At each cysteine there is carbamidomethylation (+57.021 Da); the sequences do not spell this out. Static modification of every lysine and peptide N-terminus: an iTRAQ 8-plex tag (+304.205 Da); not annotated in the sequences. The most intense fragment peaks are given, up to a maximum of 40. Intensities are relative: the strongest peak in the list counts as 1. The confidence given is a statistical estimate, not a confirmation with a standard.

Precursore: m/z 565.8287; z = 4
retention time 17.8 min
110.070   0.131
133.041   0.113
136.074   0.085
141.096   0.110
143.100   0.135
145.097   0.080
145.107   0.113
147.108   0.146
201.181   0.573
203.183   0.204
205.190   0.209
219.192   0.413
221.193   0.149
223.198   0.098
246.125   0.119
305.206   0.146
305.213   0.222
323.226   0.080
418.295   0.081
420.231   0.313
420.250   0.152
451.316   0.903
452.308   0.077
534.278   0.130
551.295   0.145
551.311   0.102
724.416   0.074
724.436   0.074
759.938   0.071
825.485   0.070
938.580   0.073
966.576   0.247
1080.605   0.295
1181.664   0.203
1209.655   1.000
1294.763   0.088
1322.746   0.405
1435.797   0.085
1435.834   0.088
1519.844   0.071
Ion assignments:
- b5+, 1209.655
- y1+, 451.316
- b6+, 1322.746
- b1+, 420.231
- b4+, 1080.605
- b3+, 966.576
- intact tag, 305.213
- a5+, 1181.664
- b2+, 534.278
- imm. C(cam), 133.041
- b7+, 1435.834
- y3+, 724.436
- y5+, 938.580
- b8-NH3+, 1519.844
- b8-H2O++, 759.938
- y4+, 825.485
Likeliest peptide: DNKNELLTCIK (very high)
PTMs: only the fixed ones
Theoretical neutral mass: 2259.3025 Da
Precursor mass error: -7.4 ppm
Share of listed intensity explained: 54%
Bonds covered: 9 of 10
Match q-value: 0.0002
Protein: MD-2-related lipid-recognition domain-containing protein (Ahy_B03g067213, A0A445A645)
Protein positions: 131-141
Species: Arachis hypogaea
Measured neutral mass: 2259.286 Da

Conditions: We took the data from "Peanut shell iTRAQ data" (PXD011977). Taxon: Arachis hypogaea. Sample details: run type: fraction series; material: shell; extract: high-pH reversed-phase peptide fraction; itraq channels: mixed treatment conditions. The digesting enzyme was trypsin. The mass spectrometer used for acquisition was TripleTOF 5600.